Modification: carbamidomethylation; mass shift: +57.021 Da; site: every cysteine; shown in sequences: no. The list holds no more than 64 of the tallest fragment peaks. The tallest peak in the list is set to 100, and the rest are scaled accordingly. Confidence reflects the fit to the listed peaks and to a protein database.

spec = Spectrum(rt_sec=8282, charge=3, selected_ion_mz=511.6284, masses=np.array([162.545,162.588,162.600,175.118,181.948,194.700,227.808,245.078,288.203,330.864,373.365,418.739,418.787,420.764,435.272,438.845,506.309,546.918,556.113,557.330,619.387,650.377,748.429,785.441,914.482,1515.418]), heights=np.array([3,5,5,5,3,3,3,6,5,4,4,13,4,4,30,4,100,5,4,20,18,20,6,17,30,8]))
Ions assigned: 175.12 is y1, 245.08 is int. DE, 288.20 is y2, 435.27 is y3, 506.31 is y4, 557.33 is b5, 619.39 is y5, 748.43 is y6, 785.44 is b7, 914.48 is b8
Putative peptide: KVESLLDEIAFLR
Certainty: 99%
Next best: -
Precursor error: +1.5 ppm
Share of listed intensity explained: 72%
Bonds covered: 7 of 12
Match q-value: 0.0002
Source protein: Low molecular weight neuronal intermediate filament (neff1, A0A6P6MXY0)

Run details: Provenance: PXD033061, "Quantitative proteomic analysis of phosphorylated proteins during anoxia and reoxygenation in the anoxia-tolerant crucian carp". The sample was prepared from Carassius carassius. The peptides come from proteins digested with trypsin. Instrument of acquisition: Q Exactive.